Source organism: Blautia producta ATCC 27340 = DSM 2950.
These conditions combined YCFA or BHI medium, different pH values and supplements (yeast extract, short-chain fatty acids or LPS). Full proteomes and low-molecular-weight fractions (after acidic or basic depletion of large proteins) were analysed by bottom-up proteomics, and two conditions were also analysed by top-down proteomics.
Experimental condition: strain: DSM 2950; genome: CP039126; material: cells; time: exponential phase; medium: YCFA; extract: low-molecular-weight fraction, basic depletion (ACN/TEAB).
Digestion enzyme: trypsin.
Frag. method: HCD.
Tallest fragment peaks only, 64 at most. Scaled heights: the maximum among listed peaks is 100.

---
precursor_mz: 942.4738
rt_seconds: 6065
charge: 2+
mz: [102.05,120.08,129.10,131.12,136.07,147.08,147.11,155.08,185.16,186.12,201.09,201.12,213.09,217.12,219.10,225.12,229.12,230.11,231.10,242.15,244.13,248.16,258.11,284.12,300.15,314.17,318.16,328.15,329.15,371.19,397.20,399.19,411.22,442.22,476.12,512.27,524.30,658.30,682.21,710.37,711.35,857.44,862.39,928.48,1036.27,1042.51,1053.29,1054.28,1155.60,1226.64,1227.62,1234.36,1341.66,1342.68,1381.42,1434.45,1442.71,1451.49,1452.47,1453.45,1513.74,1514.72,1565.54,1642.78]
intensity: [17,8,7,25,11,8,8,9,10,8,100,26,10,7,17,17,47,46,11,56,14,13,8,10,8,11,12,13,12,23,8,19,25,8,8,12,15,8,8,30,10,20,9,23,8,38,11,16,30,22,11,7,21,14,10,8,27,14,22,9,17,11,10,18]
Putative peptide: LQEATDALNAFGEIYTK
Estimated confidence: 0.99
Other contenders: none
Modified residues: none
Chemical formula: C84H130N20O29
Calculated monoisotopic mass: 1882.9313 Da
Error: +0.9 ppm
Explained intensity: 44%
Cleavages seen: 14 of 16
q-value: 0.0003
Residues whose order the peaks leave open: L1-Q2, G12-E13
Peak identities:
102.05 → imm. E
120.08 → imm. F
129.10 → y1-H2O
136.07 → imm. Y
147.11 → y1
225.12 → b2-NH3
242.15 → b2
248.16 → y2
300.15 → int. DAL
329.15 → int. QEA
371.19 → b3
411.22 → y3
442.22 → b4
524.30 → y4
658.30 → b6
710.37 → y6
857.44 → y7
928.48 → y8
1042.51 → y9
1155.60 → y10
1226.64 → y11
1341.66 → y12
1442.71 → y13
1513.74 → y14
1642.78 → y15